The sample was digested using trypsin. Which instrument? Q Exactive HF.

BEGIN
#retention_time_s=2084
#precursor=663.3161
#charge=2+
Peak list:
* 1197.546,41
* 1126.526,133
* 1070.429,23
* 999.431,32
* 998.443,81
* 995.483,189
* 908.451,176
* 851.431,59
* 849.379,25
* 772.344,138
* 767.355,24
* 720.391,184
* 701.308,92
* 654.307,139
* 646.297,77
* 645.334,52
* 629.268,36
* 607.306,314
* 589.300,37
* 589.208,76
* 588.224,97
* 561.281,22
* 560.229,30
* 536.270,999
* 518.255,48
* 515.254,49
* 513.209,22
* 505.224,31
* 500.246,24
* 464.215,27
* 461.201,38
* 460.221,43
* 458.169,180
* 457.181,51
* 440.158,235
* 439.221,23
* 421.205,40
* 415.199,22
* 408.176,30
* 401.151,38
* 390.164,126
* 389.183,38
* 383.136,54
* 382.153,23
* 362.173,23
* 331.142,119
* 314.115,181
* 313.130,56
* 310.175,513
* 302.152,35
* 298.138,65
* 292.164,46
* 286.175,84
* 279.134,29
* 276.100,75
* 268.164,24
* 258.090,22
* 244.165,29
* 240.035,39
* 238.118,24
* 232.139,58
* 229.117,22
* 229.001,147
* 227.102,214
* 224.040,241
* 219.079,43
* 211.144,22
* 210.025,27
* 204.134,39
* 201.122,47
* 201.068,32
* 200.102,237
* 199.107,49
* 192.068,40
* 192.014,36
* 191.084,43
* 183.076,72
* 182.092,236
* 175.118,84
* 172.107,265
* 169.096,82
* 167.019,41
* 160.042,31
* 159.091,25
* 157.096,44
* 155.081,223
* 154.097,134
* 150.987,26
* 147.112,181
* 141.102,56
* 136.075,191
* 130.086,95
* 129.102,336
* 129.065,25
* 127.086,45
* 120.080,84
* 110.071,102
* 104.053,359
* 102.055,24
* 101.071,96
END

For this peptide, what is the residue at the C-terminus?
Lysine (K).

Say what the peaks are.
101.071 -> a1 | 102.055 -> E immonium | 104.053 -> M immonium | 129.102 -> y1-H2O | 130.086 -> y1-NH3 | 136.075 -> Y immonium | 141.102 -> int(AP-CO) | 147.112 -> y1 | 169.096 -> int(AP) | 172.107 -> a2 | 182.092 -> b2-H2O | 183.076 -> b2-NH3 | 191.084 -> int(MS-CO) | 199.107 -> int(PE-CO) | 200.102 -> b2 | 201.068 -> int(MS-H2O) | 219.079 -> int(MS) | 227.102 -> int(PE) | 258.090 -> int(MSG-H2O) | 276.100 -> int(MSG) | 292.164 -> y2-H2O | 298.138 -> int(APE) | 302.152 -> int(GML) | 310.175 -> y2 | 313.130 -> b3-H2O | 314.115 -> b3-NH3 | 331.142 -> b3 | 389.183 -> int(SGML) | 390.164 -> int(PEY) | 401.151 -> b4-NH3 | 421.205 -> y3-H2O | 439.221 -> y3 | 457.181 -> b5-H2O | 458.169 -> b5-NH3 | 461.201 -> int(APEY) | 518.255 -> y4-H2O | 536.270 -> y4 | 588.224 -> b6-H2O | 589.208 -> b6-NH3 | 589.300 -> y5-H2O | 607.306 -> y5 | 654.307 -> precursor-H2O^2+ | 701.308 -> b7-H2O | 720.391 -> y6 | 772.344 -> b8-H2O | 851.431 -> y7 | 908.451 -> y8 | 995.483 -> y9 | 998.443 -> b10-H2O | 999.431 -> b10-NH3 | 1126.526 -> y10

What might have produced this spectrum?
QAMSGMLAPEYK
Match confidence: 99%